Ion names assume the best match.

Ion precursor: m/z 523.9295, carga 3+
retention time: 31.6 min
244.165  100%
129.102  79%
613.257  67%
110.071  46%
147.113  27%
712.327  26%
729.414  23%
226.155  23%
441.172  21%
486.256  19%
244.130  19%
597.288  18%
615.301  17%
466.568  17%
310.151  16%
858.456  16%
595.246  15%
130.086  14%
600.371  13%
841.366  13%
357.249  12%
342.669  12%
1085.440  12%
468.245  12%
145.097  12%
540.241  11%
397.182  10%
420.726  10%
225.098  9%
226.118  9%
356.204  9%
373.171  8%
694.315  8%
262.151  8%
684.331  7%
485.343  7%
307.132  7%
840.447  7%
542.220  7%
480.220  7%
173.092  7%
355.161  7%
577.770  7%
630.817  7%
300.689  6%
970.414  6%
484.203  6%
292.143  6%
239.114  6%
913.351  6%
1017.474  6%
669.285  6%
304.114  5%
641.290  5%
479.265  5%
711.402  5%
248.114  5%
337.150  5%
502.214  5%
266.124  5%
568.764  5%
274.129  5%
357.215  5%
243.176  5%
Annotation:
  244.165 y2
  129.102 y1-H2O
  613.257 b6
  110.071 immonium H
  147.113 y1
  712.327 b7
  729.414 y6
  226.155 y2-H2O
  441.172 internal HSTD
  486.256 internal EDKI
  244.130 internal DK
  466.568 y12³⁺
  310.151 b3
  858.456 y7
  595.246 b6-H2O
  130.086 y1-NH3
  600.371 y5
  841.366 b8
  357.249 y3
  1085.440 b10
  145.097 a2
  397.182 b4
  420.726 y7-H2O²⁺
  225.098 internal HS
  356.204 y6-H2O²⁺
  373.171 internal EDK
  694.315 b7-H2O
  684.331 a7
  485.343 y4
  307.132 b6²⁺
  840.447 y7-H2O
  480.220 b5-H2O
  173.092 b2
  355.161 internal EDK-H2O
  630.817 y11²⁺
  300.689 y5²⁺
  970.414 b9
  292.143 b3-H2O
  239.114 internal TH
  304.114 internal STD
  479.265 y8²⁺
  711.402 y6-H2O
  502.214 internal EEDK
  357.215 internal DKI
  243.176 y4²⁺
First choice: ATHSTDVEEDKIPK (99%)
Mods: none
Chemical formula: C66H108N18O26
Mass error: -1.0 ppm
Matched intensity: 83%
Bonds covered: 11 of 13
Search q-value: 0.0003
Measured neutral mass: 1568.767 Da
Peptide ends: one end was not made by the enzyme
Stretches of unproven order: A1-T2, T5-D6

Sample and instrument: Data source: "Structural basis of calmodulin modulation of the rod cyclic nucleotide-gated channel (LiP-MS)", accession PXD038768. Taxon: Bos taurus. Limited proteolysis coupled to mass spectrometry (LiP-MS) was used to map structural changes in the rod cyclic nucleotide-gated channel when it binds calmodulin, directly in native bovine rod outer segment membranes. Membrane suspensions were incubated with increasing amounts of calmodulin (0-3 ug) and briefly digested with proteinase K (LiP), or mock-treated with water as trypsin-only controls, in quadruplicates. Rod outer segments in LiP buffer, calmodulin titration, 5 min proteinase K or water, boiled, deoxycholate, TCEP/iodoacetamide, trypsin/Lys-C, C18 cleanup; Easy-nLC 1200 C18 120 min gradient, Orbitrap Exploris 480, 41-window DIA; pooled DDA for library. Recorded for this sample: material: rod outer segment membranes. enzyme=trypsin. Instrument: Orbitrap Exploris 480; fragmentation: HCD.